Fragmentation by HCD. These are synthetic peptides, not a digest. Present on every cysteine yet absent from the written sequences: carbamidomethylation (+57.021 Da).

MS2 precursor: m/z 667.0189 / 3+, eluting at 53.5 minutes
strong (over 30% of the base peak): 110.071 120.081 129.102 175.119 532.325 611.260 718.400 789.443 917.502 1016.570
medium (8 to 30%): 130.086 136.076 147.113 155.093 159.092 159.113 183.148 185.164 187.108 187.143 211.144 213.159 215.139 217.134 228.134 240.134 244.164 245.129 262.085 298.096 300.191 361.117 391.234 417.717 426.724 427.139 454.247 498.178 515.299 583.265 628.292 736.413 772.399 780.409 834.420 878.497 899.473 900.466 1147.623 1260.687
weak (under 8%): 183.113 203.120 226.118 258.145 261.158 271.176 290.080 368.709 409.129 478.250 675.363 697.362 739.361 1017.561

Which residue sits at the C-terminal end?
R (arginine).

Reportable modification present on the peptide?
No, none to report.

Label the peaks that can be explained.
y1 +R 175.12, y4 +PFL 532.33, y5 +W 718.40, y6 +A 789.44, y7 +Q 917.50, y8 +V 1016.57, y9 +M 1147.62, y10 +L 1260.69, b2 +HC 298.10, b3 +E 427.14, b4 +A 498.18, b5 +L 611.26, b6 +K 739.36, b7²⁺ +L 426.72, y2-NH3 271.18, y4-NH3 515.30, y7-NH3 900.47, b3-H2O 409.13, b7-H2O 834.42, b7-H2O²⁺ 417.72, a5 583.27, int PF-CO 217.13, int VQ 228.13, int PF 245.13, int FL 261.16, int CE-CO 262.09, int CE 290.08, int CEA 361.12, imm(H) 110.07, imm(F) 120.08, imm(W) 159.09

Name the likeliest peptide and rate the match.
{"HCEALKLMVQAWPFLR": 0.99}

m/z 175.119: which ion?
Identity of m/z 175.119: y1 - the last residue (R), charge 1+.

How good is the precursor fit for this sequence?
From the calculated m/z, 667.0183, an error of +0.8 ppm follows.

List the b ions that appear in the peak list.
b2, b3, b4, b5, b6 and b7.

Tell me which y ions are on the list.
y1, y4, y5, y6, y7, y8, y9 and y10.